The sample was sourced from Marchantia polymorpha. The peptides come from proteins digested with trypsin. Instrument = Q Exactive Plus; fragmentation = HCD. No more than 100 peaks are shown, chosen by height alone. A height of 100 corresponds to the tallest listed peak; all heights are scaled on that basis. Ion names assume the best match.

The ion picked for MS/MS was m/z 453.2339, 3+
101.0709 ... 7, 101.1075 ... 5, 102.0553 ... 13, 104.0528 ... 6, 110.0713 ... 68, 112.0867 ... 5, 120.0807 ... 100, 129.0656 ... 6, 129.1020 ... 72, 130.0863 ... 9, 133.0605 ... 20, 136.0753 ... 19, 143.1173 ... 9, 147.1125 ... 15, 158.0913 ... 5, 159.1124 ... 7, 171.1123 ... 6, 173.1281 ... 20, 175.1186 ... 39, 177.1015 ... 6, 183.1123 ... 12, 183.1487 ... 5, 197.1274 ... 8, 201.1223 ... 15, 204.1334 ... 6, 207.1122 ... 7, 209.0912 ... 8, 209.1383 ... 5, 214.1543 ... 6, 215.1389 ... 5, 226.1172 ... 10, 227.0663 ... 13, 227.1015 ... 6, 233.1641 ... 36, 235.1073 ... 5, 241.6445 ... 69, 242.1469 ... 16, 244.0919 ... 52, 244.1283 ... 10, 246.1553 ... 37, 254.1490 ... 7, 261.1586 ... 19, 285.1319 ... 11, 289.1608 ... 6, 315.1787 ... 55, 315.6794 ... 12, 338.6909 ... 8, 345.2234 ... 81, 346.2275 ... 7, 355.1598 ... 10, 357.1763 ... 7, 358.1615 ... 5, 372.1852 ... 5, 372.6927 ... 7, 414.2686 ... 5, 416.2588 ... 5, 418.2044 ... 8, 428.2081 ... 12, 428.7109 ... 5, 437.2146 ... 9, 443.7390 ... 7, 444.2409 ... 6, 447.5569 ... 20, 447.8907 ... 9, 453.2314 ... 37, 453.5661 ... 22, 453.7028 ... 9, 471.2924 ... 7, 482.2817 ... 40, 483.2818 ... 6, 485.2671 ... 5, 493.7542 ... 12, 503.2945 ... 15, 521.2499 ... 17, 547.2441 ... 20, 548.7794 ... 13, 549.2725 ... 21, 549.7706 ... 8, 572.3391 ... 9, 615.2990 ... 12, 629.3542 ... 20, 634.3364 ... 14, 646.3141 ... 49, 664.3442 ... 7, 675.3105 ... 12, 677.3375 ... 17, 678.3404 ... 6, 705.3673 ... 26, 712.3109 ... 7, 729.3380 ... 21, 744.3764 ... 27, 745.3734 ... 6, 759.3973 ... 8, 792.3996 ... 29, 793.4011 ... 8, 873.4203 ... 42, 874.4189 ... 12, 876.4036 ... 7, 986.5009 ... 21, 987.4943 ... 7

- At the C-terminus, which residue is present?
  Arginine, R.

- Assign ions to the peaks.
  175.1186 [y1 +R] | 246.1553 [y2 +A] | 345.2234 [y3 +V] | 482.2817 [y4 +H] | 241.6445 [y4++] | 629.3542 [y5 +F] | 315.1787 [y5++] | 744.3764 [y6 +D] | 372.6927 [y6++] | 873.4203 [y7 +E] | 437.2146 [y7++] | 986.5009 [y8 +I] | 493.7542 [y8++] | 615.2990 [y10++ +DQ] | 244.1283 [b2 +KD] | 372.1852 [b3 +Q] | 485.2671 [b4 +I] | 729.3380 [b6 +ED] | 876.4036 [b7 +F] | 158.0913 [y1-NH3] | 428.2081 [y7-H2O++] | 548.7794 [y9-H2O++] | 549.2725 [y9-NH3++] | 226.1172 [b2-H2O] | 227.1015 [b2-NH3] | 355.1598 [b3-NH3] | 712.3109 [b6-NH3] | 101.1075 [a1] | 447.5569 [precursor-NH3+++] | 453.2314 [precursor+++] | 143.1173 [internal VA-CO] | 171.1123 [internal VA] | 214.1543 [internal QI-CO] | 242.1469 [internal QI] | 244.0919 [internal DQ] | 285.1319 [internal FH] | 357.1763 [internal DQI] | 358.1615 [internal IED] | 101.0709 [Imm-Q] | 102.0553 [Imm-E] | 110.0713 [Imm-H] | 112.0867 [Imm-R-NH3] | 120.0807 [Imm-F] | 315.6794 [y5++ isotope] | 346.2275 [y3 isotope] | 428.7109 [y7-H2O++ isotope] | 447.8907 [precursor-NH3+++ isotope] | 453.5661 [precursor+++ isotope] | 483.2818 [y4 isotope] | 549.7706 [y9-NH3++ isotope] | 745.3734 [y6 isotope] | 874.4189 [y7 isotope]

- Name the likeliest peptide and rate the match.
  {"KDQIEDFHVAR": "confident"}